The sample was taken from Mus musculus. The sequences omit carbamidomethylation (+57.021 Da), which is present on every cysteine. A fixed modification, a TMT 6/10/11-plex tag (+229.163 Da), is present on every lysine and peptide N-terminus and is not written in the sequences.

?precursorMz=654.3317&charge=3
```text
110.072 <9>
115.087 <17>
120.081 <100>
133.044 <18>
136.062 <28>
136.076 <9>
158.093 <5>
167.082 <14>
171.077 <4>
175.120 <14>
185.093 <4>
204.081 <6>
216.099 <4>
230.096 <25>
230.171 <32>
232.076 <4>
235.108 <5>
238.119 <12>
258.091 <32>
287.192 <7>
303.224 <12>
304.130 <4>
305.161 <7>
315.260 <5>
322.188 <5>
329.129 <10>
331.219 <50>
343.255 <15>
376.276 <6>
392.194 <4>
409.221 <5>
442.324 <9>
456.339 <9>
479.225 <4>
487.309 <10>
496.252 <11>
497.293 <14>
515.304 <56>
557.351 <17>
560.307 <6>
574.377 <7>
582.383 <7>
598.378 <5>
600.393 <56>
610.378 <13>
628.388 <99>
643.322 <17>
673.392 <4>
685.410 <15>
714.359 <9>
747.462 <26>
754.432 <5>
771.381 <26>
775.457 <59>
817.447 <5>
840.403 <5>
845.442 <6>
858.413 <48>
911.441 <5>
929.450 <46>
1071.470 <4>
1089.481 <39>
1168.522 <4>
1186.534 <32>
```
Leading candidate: TPSLFPCASGAFSSFR
How sure: 99%
Also possible: none
Modified residues: only the fixed ones | Chemical formula: C86[13C]4H134N21[15N]O25S | Precursor mass error: +0.9 ppm | Cleavages seen: 14 of 15 | From protein: Galectin-3-binding protein (Lgals3bp, Q07797) | Location: 547-562 | Protein's organism: Mus musculus | Residues the ladder does not order: P2-S3
Labelled peaks: {"120.081": "imm. F", "133.044": "imm. C(cam)", "158.093": "y1-17", "167.082": "int PS-18", "175.120": "y1", "185.093": "int PS", "204.081": "int CA-28", "216.099": "int ASG", "230.096": "int PC-28", "230.171": "whole tag", "232.076": "int CA", "235.108": "int FS", "258.091": "int PC", "303.224": "a1", "305.161": "y2-17", "322.188": "y2", "329.129": "int PCA", "331.219": "b1", "392.194": "y3-17", "409.221": "y3", "479.225": "y4-17", "487.309": "a3", "496.252": "y4", "497.293": "b3-18", "515.304": "b3", "600.393": "a4", "610.378": "b4-18", "628.388": "b4", "643.322": "y5", "714.359": "y6", "747.462": "a5", "771.381": "y7", "775.457": "b5", "840.403": "y8-18", "858.413": "y8", "911.441": "y9-18", "929.450": "y9", "1071.470": "y10-18", "1089.481": "y10", "1168.522": "y11-18", "1186.534": "y11"}